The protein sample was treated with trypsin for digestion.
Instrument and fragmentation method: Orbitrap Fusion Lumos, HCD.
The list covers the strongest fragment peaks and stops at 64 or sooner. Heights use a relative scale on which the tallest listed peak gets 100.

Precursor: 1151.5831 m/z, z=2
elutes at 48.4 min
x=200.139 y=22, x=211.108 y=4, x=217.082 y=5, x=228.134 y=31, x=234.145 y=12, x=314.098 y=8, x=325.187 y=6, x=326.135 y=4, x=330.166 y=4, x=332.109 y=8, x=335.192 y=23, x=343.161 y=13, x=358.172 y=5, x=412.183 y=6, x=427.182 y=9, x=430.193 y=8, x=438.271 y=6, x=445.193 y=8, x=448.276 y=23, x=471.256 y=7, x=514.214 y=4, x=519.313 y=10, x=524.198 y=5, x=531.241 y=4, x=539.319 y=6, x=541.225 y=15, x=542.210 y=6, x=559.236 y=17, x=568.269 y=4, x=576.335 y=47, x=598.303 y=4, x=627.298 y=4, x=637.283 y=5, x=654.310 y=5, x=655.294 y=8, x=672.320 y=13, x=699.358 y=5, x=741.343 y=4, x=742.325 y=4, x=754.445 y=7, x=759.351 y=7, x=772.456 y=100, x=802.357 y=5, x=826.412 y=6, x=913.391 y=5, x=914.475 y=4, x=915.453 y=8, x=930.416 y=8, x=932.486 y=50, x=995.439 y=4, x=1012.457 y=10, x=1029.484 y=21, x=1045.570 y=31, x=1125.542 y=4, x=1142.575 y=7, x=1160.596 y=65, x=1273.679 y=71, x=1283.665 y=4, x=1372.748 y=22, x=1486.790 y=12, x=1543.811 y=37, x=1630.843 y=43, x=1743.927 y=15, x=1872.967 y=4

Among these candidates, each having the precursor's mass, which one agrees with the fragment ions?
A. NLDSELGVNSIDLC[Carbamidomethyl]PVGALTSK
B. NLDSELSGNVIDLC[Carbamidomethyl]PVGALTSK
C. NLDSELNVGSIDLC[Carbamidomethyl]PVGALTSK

B

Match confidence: 0.99
Annotated peaks: 200.139 [a2], 211.108 [b2-NH3], 217.082 [int. SE], 228.134 [b2], 234.145 [y2], 314.098 [int. DSE-H2O], 325.187 [int. PVGA], 326.135 [b3-NH3], 330.166 [int. SEL], 332.109 [int. DSE], 335.192 [y3], 343.161 [b3], 358.172 [int. SGNV], 412.183 [b4-H2O], 430.193 [b4], 438.271 [int. PVGAL], 445.193 [int. LDSE], 448.276 [y4], 519.313 [y5], 531.241 [a5], 539.319 [int. PVGALT], 541.225 [b5-H2O], 542.210 [b5-NH3], 559.236 [b5], 576.335 [y6], 654.310 [b6-H2O], 655.294 [b6-NH3], 672.320 [b6], 741.343 [b7-H2O], 742.325 [b7-NH3], 754.445 [y8-H2O], 759.351 [b7], 772.456 [y8], 913.391 [b9-NH3], 914.475 [y9-H2O], 915.453 [y9-NH3], 930.416 [b9], 932.486 [y9], 1012.457 [b10-NH3], 1029.484 [b10], 1045.570 [y10], 1125.542 [b11-NH3], 1142.575 [b11], 1160.596 [y11], 1273.679 [y12], 1372.748 [y13], 1486.790 [y14], 1543.811 [y15], 1630.843 [y16], 1743.927 [y17], 1872.967 [y18]